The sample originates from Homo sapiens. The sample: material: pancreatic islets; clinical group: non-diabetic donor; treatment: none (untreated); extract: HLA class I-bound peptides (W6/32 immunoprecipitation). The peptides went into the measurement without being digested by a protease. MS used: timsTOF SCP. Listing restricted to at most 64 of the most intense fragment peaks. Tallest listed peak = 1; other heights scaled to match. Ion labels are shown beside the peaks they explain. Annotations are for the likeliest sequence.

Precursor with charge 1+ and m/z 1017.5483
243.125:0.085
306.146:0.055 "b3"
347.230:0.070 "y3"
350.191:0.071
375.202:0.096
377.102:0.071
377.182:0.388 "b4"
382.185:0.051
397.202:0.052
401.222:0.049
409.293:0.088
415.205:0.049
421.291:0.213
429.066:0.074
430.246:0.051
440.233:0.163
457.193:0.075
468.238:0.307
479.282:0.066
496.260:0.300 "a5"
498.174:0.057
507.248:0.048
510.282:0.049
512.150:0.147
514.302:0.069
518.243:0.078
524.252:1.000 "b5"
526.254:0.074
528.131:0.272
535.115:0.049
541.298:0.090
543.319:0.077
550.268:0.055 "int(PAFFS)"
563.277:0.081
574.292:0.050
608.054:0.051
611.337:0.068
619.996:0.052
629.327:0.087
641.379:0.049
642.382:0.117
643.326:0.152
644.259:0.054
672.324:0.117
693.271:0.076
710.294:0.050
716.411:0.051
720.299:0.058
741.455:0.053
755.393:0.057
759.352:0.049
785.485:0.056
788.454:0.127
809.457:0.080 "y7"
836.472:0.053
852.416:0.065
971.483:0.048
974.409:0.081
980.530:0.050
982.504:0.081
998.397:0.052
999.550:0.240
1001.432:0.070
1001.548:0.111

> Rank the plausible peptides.
[Gln->pyro-Glu]-QPPAFFSKL, near certain, 99%

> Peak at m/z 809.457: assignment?
m/z: 809.457 | Ion: y7 | Description: the last 7 residues (PAFFSKL), charge 1+

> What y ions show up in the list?
y3 and y7.